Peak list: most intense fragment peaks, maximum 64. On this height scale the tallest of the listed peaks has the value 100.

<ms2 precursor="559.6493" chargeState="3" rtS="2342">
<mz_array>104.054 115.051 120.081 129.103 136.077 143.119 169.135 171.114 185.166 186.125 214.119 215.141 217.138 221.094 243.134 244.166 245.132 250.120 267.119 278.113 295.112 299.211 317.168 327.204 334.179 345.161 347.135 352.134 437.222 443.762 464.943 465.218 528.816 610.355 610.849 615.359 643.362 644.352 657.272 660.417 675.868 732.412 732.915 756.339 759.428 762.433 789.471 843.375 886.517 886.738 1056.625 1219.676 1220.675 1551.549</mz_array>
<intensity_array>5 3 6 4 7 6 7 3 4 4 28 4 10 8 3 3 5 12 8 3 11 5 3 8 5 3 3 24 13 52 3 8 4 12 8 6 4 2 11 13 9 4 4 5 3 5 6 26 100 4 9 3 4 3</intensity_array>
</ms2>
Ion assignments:
- Imm-M, 104.054
- b2, 115.051
- Imm-F, 120.081
- y1-H2O, 129.103
- Imm-Y, 136.077
- int GI-CO, 143.119
- int GI, 171.114
- a3, 186.125
- b3, 214.119
- int LM-CO, 217.138
- int YG, 221.094
- y2, 244.166
- int LM, 245.132
- int MY-CO, 267.119
- int MY, 295.112
- a4, 299.211
- b4, 327.204
- int YGI, 334.179
- int MYG, 352.134
- y7^2, 443.762
- int LMYG, 465.218
- y9^2, 528.816
- y10^2, 610.355
- int PEFRL, 643.362
- y5, 660.417
- y11^2, 675.868
- y12^2, 732.412
- y12^2 iso1, 732.915
- y6, 789.471
- y7, 886.517
- y9, 1056.625
- y10, 1219.676
- y10 iso1, 1220.675
Peptide call: GGVLMYGIPEFRLPK
Match confidence: near certain
Other possibilities: none
Modified residues: none | Mass error: +8.4 ppm | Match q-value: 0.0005 | Precursor neutral mass: 1675.926 Da | Termini: one end was not made by the enzyme | Residues the ladder does not order: G7-I8, F11-L13, P14-K15

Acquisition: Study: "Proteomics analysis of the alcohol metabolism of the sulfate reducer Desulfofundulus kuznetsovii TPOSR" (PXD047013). The sample is from Desulfofundulus sp. TPOSR. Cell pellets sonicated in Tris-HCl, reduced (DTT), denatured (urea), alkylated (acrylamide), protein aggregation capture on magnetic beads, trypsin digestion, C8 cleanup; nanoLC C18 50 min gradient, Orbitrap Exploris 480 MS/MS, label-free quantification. The protease here was trypsin. Acquired on Orbitrap Exploris 480 with HCD.